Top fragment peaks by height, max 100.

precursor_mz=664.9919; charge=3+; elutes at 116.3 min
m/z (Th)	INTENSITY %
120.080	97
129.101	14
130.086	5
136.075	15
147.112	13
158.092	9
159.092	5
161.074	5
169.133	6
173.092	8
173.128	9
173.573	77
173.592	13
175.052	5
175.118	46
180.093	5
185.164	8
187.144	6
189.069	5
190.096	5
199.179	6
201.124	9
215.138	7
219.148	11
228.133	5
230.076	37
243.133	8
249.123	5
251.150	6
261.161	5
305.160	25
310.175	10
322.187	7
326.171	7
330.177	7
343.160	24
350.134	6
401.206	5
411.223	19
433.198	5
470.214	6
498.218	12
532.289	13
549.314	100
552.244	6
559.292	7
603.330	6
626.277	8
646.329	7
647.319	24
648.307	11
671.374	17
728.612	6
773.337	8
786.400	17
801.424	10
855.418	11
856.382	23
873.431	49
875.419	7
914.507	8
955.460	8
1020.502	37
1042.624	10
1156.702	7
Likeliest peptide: N[+0.9840]GPVEGAFTVFSDFLTYK (0.95)
PTMs: deamidation on N1; Elemental formula: C94H133N19O29; Monoisotopic mass: 1991.9517 Da; Error: +1.1 ppm; Bond coverage: 10 of 17; Protein match: Cathepsin B (Ctsb, P10605); Protein's organism: Mus musculus; Precursor neutral mass: 1991.954 Da; Residues the ladder does not order: N1-E5, G6-A7, T9-V10, F14-L15
Peak identities:
  120.080 imm F
  129.101 y1-H2O
  130.086 y1-NH3
  136.075 imm Y
  147.112 y1
  310.175 y2
  326.171 internal-PVE
  350.134 internal-FSD
  411.223 y3
  498.218 b5
  626.277 b7
  671.374 y5
  773.337 b8
  786.400 y6
  855.418 y7-H2O
  856.382 b9-H2O
  873.431 y7
  1020.502 y8

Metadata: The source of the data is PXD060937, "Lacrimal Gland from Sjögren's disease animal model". The sample was obtained from Mus musculus. Experimental condition: material: lacrimal gland; strain: NOR/LtJ (NOD-derived); health: Sjögren's disease model (dry eye); time: 38 weeks of age; extract: urea lysate, S-Trap tryptic digest. Cleaved with trypsin. The instrument was Orbitrap Fusion ETD, and the fragmentation method was HCD.